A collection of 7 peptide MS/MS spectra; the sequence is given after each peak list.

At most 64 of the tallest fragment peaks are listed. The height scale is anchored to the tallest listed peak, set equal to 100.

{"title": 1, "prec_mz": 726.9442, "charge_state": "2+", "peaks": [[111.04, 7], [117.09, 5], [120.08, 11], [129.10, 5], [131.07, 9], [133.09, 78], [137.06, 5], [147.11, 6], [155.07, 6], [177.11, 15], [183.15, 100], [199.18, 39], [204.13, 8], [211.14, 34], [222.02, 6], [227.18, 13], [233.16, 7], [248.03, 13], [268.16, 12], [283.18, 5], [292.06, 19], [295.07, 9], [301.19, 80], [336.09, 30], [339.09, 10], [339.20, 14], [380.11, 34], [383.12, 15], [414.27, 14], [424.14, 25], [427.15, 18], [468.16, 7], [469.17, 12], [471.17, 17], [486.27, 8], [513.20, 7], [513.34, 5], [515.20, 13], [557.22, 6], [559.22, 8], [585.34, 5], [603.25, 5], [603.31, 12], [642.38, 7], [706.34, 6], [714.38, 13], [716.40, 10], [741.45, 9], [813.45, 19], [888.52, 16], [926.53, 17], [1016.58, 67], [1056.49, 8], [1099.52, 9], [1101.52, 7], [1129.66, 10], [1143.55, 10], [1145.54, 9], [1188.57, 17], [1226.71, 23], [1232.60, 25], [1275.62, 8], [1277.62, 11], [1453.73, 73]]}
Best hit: IIPIGAFVEVLPGK (confident, 99%)
Share of listed intensity explained: 32%
Observed mass: 1451.874 Da
Ion assignments: 301.19 = y3+; 1016.58 = y10+; 199.18 = a2+; 1226.71 = y12+; 888.52 = y8+; 414.27 = y4+; 339.20 = int. PIGA; 227.18 = b2+; 268.16 = int. PIG; 120.08 = imm F; 1129.66 = y11+; 741.45 = y7+; 486.27 = int. PIGAF; 204.13 = y2+; 642.38 = y6+; 147.11 = y1+; 129.10 = y1-H2O+; 283.18 = y3-H2O+; 585.34 = int. PIGAFV; 513.34 = y5+

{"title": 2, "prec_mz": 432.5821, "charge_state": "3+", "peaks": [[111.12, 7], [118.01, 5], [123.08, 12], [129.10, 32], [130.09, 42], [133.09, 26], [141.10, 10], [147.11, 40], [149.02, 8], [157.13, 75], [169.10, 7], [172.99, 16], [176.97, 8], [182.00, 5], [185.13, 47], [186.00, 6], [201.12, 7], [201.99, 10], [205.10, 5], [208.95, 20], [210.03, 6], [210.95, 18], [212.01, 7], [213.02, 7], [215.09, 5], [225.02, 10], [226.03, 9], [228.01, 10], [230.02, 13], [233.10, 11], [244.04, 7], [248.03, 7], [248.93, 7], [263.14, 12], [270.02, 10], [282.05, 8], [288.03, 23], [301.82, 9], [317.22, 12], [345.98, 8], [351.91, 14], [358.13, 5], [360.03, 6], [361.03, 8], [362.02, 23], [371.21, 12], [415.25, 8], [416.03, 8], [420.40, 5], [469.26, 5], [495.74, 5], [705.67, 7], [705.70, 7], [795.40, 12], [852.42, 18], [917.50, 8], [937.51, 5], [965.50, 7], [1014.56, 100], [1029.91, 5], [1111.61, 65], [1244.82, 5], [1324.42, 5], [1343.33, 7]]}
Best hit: IAPPDRLSEGLK (fairly confident, 90%)
Share of listed intensity explained: 49%
Observed mass: 1294.724 Da
Ion assignments: 1014.56 = y9+; 157.13 = a2+; 1111.61 = y10+; 185.13 = b2+; 130.09 = y1-NH3+; 147.11 = y1+; 129.10 = y1-H2O+; 317.22 = y3+; 371.21 = y10+++; 141.10 = int. AP-CO; 917.50 = y8+; 201.12 = int. LS; 169.10 = int. AP

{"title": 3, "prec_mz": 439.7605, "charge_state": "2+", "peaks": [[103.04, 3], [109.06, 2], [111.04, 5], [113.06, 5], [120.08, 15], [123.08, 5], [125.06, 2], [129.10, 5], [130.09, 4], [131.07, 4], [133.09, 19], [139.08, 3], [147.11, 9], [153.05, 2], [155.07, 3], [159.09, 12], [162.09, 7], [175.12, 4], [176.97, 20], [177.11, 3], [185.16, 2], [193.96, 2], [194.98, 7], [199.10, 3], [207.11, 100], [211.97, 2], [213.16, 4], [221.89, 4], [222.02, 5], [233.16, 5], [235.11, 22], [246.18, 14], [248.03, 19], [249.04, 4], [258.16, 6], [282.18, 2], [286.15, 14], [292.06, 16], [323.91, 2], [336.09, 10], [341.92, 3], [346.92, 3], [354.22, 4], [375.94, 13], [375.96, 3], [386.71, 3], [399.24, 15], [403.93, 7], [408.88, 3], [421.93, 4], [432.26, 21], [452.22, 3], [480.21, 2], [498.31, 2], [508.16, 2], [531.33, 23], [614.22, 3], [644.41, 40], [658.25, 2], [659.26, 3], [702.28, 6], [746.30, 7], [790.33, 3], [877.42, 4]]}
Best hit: SFIVWVK (fairly confident, 95%)
Share of listed intensity explained: 56%
Observed mass: 877.506 Da
Ion assignments: 207.11 = a2+; 644.41 = y5+; 531.33 = y4+; 235.11 = b2+; 432.26 = y3+; 120.08 = imm F; 399.24 = int. IVW; 286.15 = int. VW; 246.18 = y2+; 159.09 = imm W; 147.11 = y1+; 258.16 = int. VW-CO; 129.10 = y1-H2O+; 213.16 = int. IV; 130.09 = y1-NH3+; 498.31 = int. IVWV; 185.16 = int. IV-CO

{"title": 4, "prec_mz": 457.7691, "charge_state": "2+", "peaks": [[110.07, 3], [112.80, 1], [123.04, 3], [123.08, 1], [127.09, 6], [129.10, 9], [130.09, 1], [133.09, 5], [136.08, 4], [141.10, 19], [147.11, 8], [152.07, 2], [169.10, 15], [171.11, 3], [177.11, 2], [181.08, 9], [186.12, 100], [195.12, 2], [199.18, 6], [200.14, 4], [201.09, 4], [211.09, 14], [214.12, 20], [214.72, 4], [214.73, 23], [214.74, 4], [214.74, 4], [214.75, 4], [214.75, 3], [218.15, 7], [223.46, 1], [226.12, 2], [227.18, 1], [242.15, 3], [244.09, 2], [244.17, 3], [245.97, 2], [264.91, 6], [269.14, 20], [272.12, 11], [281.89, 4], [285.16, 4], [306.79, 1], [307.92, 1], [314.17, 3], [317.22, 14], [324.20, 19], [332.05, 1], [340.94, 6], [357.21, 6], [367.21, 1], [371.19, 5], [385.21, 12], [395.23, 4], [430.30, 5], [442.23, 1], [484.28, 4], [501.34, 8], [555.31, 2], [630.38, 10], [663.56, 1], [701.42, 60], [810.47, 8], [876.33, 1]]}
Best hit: NVAEAIVAK (confident, 99%)
Share of listed intensity explained: 55%
Observed mass: 913.524 Da
Ion assignments: 186.12 = a2+; 701.42 = y7+; 214.12 = b2+; 317.22 = y3+; 385.21 = int. AEAI; 272.12 = int. AEA; 630.38 = y6+; 129.10 = y1-H2O+; 501.34 = y5+; 147.11 = y1+; 218.15 = y2+; 371.19 = int. VAEA; 430.30 = y4+; 285.16 = b3+; 200.14 = y2-H2O+; 201.09 = int. AE; 314.17 = int. EAI; 171.11 = int. VA; 130.09 = y1-NH3+

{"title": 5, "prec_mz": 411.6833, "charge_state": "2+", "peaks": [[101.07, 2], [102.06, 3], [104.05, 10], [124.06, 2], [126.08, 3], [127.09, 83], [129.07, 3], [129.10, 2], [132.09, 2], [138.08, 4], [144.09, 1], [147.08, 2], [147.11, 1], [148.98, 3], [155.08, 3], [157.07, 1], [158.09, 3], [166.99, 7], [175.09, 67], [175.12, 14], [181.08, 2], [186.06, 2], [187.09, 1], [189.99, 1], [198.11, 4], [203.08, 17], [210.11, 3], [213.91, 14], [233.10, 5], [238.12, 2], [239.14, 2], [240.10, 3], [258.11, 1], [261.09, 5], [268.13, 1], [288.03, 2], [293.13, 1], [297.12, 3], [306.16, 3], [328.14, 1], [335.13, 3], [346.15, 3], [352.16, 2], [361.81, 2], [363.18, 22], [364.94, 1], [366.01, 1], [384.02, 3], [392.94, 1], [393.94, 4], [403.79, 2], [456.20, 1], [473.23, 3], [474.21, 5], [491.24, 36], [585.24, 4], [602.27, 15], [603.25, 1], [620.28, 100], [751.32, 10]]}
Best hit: AMEQGMR (confident, 99%)
Share of listed intensity explained: 65%
Observed mass: 821.352 Da
Ion assignments: 620.28 = y5+; 175.09 = a2+; 491.24 = y4+; 363.18 = y3+; 203.08 = b2+; 602.27 = y5-H2O+; 175.12 = y1+; 104.05 = imm M; 751.32 = y6+; 474.21 = y4-NH3+; 233.10 = int. ME-CO; 261.09 = int. ME; 102.06 = imm E; 240.10 = int. EQ-H2O; 473.23 = y4-H2O+; 346.15 = y3-NH3+; 306.16 = y2+; 158.09 = y1-NH3+; 101.07 = imm Q; 603.25 = y5-NH3+; 258.11 = int. EQ

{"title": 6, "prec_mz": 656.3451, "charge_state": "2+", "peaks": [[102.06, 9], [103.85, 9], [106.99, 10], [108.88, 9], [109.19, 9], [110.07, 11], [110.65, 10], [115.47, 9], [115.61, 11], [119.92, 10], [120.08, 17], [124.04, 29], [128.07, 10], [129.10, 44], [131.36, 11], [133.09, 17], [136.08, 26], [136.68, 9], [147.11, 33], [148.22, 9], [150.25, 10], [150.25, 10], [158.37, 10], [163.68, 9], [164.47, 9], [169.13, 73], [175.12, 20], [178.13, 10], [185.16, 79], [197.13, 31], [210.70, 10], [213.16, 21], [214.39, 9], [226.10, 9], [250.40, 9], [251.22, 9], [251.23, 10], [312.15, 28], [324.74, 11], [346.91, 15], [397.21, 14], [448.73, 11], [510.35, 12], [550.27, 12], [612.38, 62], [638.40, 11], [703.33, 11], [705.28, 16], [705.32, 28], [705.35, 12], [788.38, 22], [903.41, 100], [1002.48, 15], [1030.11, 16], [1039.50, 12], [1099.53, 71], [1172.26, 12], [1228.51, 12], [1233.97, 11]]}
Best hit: VIPVDIYDYSK (confident, 99%)
Share of listed intensity explained: 41%
Observed mass: 1310.676 Da
Ion assignments: 903.41 = y7+; 185.16 = a2+; 1099.53 = y9+; 129.10 = y1-H2O+; 147.11 = y1+; 312.15 = int. PVD; 136.08 = imm Y; 788.38 = y6+; 213.16 = b2+; 1002.48 = y8+; 397.21 = y3+; 550.27 = y9++; 703.33 = int. PVDIYD

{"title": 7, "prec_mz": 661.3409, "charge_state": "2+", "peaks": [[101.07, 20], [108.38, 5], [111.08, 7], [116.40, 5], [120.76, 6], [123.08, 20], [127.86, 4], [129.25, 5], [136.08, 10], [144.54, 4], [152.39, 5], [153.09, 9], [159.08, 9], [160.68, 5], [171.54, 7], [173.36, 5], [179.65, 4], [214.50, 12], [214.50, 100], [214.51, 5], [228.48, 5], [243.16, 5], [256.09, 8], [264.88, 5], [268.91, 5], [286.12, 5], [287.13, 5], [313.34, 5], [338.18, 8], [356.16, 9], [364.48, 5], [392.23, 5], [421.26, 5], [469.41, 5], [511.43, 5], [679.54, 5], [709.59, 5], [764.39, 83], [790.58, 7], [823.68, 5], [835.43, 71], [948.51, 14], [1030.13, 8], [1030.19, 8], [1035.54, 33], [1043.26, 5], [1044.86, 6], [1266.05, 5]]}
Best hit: TGQSLAPETVYR (confident, 99%)
Share of listed intensity explained: 45%
Observed mass: 1320.667 Da
Ion assignments: 764.39 = y6+; 835.43 = y7+; 1035.54 = y9+; 101.07 = imm Q; 948.51 = y8+; 136.08 = imm Y; 356.16 = b4-H2O+; 159.08 = b2+; 338.18 = y2+; 287.13 = b3+

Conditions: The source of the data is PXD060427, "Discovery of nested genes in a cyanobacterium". The biological source of the sample is Synechocystis sp. PCC 6803. The study combined ribosome profiling and deep proteomics to identify nested genes in the cyanobacterium Synechocystis sp. PCC 6803. FLAG-tagged proteins, including nested-gene products and their host-gene products, with sfGFP-FLAG as control, were expressed from a rhamnose-inducible plasmid and subjected to anti-FLAG co-immunoprecipitation in triplicate. The digestion used trypsin. Data acquired on Q Exactive HF. Note that fragments of known charge are reported as if singly charged.